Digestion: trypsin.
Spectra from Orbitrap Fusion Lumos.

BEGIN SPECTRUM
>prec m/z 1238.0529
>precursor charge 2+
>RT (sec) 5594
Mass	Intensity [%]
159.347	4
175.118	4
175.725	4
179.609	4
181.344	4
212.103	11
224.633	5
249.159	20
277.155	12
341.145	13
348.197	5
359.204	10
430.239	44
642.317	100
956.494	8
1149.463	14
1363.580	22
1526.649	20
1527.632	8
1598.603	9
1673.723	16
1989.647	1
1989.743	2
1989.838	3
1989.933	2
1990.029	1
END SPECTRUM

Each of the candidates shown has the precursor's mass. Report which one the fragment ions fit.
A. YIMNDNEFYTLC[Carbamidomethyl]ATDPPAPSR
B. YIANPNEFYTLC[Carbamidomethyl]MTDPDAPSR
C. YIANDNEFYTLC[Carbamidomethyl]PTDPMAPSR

Final answer: B, YIANPNEFYTLC[Carbamidomethyl]MTDPDAPSR.

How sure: near certain, 99%
Annotation:
ion	m/z
y1	175.12
int(NP)	212.10
a2	249.16
b2	277.16
int(PNE)	341.15
y3	359.20
y4	430.24
y6	642.32
y10	1149.46
y12	1363.58
y13	1526.65
y14	1673.72